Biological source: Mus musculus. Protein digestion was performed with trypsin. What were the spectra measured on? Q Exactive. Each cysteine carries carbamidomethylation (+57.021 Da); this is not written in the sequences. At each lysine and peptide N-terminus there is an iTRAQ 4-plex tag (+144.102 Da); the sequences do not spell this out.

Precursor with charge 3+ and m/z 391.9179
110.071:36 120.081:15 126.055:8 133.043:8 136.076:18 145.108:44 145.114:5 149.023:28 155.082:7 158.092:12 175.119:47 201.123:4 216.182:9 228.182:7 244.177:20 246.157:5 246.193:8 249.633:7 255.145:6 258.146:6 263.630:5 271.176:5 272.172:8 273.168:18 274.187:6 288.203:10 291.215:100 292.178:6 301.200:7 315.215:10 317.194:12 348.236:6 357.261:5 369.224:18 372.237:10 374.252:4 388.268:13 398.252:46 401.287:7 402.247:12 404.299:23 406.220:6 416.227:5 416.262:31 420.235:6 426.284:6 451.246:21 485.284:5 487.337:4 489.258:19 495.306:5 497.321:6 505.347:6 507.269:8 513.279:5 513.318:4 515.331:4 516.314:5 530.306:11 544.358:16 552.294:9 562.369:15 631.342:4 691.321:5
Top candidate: VATVPGTLK 99%
Modified residues: only the fixed ones; Chemical formula: C48[13C]6H96N12[15N]2O14; Mass error: -4.6 ppm; Intensity explained: 42%; Cleavages seen: 8 of 8; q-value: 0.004; Neutral mass: 1172.732 Da
Assignments:
291.215  y1
404.299  y2
505.347  y3
562.369  y4
244.177  b1
315.215  b2
416.262  b3
515.331  b4
274.187  y1-NH3
487.337  y3-H2O
544.358  y4-H2O
398.252  b3-H2O
497.321  b4-H2O
216.182  a1
388.268  a3
145.108  whole tag